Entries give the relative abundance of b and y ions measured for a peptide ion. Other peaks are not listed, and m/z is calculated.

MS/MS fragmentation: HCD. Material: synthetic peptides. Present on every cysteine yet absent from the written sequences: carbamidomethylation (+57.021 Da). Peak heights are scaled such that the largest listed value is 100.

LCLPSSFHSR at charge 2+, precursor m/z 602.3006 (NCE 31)
175.119	4 (y1)
262.151	1 (y2)
274.122	45 (b2)
387.206	5 (b3)
399.210	2 (y3)
409.201	17 (y7²⁺)
465.743	5 (y8²⁺)
545.759	1 (y9²⁺)
546.278	2 (y4)
633.310	4 (y5)
720.342	8 (y6)
817.395	100 (y7)
930.479	28 (y8)
1090.510	3 (y9)

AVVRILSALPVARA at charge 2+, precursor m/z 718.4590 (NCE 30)
171.113	7 (b2)
270.181	2 (b3)
426.282	9 (b4)
462.305	3 (b9²⁺)
510.832	4 (b10²⁺)
513.314	13 (y5)
539.366	2 (b5)
560.366	3 (b11²⁺)
626.398	6 (y6)
633.406	3 (y12²⁺)
652.450	4 (b6)
673.935	26 (b13²⁺)
682.940	100 (y13²⁺)
697.436	14 (y7)
784.468	13 (y8)
810.520	7 (b8)
897.552	13 (y9)
923.604	23 (b9)
1010.636	12 (y10)
1119.725	5 (b11)

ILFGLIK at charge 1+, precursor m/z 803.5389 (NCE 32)
147.113	10 (y1)
227.175	27 (b2)
260.197	25 (y2)
373.281	12 (y3)
374.244	6 (b3)
430.302	37 (y4)
431.265	100 (b4)
544.349	62 (b5)
577.371	58 (y5)
657.433	10 (b6)
690.455	17 (y6)

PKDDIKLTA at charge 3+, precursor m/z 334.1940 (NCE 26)
171.095	10 (b3²⁺)
191.103	38 (y2)
226.155	40 (b2)
228.608	76 (b4²⁺)
285.150	6 (b5²⁺)
304.187	15 (y3)
341.182	23 (b3)
349.198	32 (b6²⁺)
405.740	39 (b7²⁺)
432.282	63 (y4)
452.261	10 (y8²⁺)
456.209	100 (b4)
456.263	26 (b8²⁺)
545.366	7 (y5)
569.293	67 (b5)
697.388	30 (b6)
810.472	5 (b7)

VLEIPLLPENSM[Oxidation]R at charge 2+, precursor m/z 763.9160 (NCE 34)
175.119	3 (y1)
213.160	100 (b2)
342.202	89 (b3)
375.166	5 (y6²⁺)
431.708	3 (y7²⁺)
455.286	3 (b4)
523.229	5 (y4)
536.776	8 (y9²⁺)
552.339	3 (b5)
665.423	5 (b6)
749.325	53 (y6)
862.409	13 (y7)
975.493	6 (y8)
1072.546	76 (y9)
1185.630	3 (y10)
1314.672	3 (y11)

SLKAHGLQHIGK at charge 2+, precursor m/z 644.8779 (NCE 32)
147.113	23 (y1)
201.123	13 (b2)
204.134	98 (y2)
317.218	57 (y3)
329.218	12 (b3)
400.255	67 (b4)
418.243	5 (b8²⁺)
445.254	27 (y8²⁺)
454.277	34 (y4)
480.772	19 (y9²⁺)
486.772	83 (b9²⁺)
537.314	37 (b5)
543.314	57 (b10²⁺)
544.820	94 (y10²⁺)
571.825	25 (b11²⁺)
582.336	14 (y5)
594.336	8 (b6)
601.362	7 (y11²⁺)
695.420	16 (y6)
707.420	19 (b7)
752.441	93 (y7)
835.478	27 (b8)
889.500	100 (y8)
960.537	90 (y9)
972.537	56 (b9)
1085.621	32 (b10)
1088.632	22 (y10)

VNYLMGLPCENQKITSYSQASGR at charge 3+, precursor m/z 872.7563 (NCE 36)
175.119	6 (y1)
214.119	100 (b2)
232.140	5 (y2)
303.154	2 (y6²⁺)
319.172	10 (y3)
377.182	53 (b3)
390.210	11 (y4)
490.266	6 (b4)
599.315	3 (y11²⁺)
605.300	20 (y6)
621.307	2 (b5)
678.328	1 (b6)
720.365	2 (y13²⁺)
768.363	16 (y7)
774.371	1 (b13²⁺)
784.887	3 (y14²⁺)
855.396	29 (y8)
864.902	5 (y15²⁺)
913.429	63 (y16²⁺)
956.443	77 (y9)
969.971	4 (y17²⁺)
998.481	6 (y18²⁺)
1064.001	7 (y19²⁺)
1069.527	51 (y10)
1120.544	3 (y20²⁺)
1197.622	25 (y11)
1325.681	9 (y12)
1439.724	10 (y13)
1568.766	7 (y14)
1728.797	4 (y15)
1825.850	8 (y16)